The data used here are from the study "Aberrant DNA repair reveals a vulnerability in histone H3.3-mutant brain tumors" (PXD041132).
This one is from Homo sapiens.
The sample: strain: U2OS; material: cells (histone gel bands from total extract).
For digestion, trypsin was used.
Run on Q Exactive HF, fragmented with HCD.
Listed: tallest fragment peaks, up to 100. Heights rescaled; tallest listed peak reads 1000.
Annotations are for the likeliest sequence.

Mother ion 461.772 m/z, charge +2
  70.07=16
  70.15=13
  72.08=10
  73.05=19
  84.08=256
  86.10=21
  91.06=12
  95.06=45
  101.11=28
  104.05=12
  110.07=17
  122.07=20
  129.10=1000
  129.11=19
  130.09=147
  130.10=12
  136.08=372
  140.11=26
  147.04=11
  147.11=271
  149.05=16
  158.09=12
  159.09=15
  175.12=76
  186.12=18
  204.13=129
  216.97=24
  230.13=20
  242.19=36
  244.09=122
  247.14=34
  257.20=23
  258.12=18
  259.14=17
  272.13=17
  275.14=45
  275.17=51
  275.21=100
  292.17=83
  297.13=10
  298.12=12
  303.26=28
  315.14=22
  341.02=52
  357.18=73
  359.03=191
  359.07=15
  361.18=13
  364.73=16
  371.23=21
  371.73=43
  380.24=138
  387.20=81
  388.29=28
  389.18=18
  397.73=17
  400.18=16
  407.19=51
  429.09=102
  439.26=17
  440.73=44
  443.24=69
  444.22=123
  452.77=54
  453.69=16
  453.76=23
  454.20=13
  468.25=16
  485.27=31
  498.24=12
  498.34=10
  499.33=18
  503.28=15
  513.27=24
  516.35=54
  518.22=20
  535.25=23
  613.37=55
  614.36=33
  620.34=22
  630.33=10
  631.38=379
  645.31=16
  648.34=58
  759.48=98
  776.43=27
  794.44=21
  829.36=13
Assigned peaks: 129.10 (y1-H2O) | 631.38 (y5) | 136.08 (imm. Y) | 147.11 (y1) | 84.08 (imm. K-NH3) | 130.09 (y1-NH3) | 380.24 (y6++) | 275.21 (y2) | 759.48 (y6) | 292.17 (b2) | 357.18 (internal DQI) | 648.34 (b5) | 613.37 (y5-H2O) | 452.77 (precursor-H2O++) | 516.35 (y4) | 407.19 (b3) | 275.14 (b2-NH3) | 371.73 (y6-NH3++) | 485.27 (internal KDQI) | 101.11 (imm. K) | 388.29 (y3) | 776.43 (b6) | 535.25 (b4) | 257.20 (y2-H2O) | 620.34 (a5) | 371.23 (y6-H2O++) | 86.10 (imm. L/I) | 518.22 (b4-NH3) | 499.33 (y4-NH3) | 389.18 (b3-H2O) | 630.33 (b5-H2O) | 498.34 (y4-H2O)
Shortlist:
1. YKDQIKK (prob. 0.99)
PTMs: none
Elemental formula: C42H71N11O12
Theoretical neutral mass: 921.5284 Da
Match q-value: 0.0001
From protein: Charged multivesicular body protein 5 (CHMP5, Q9NZZ3)
Residues: 45-51
Observed mass: 921.529 Da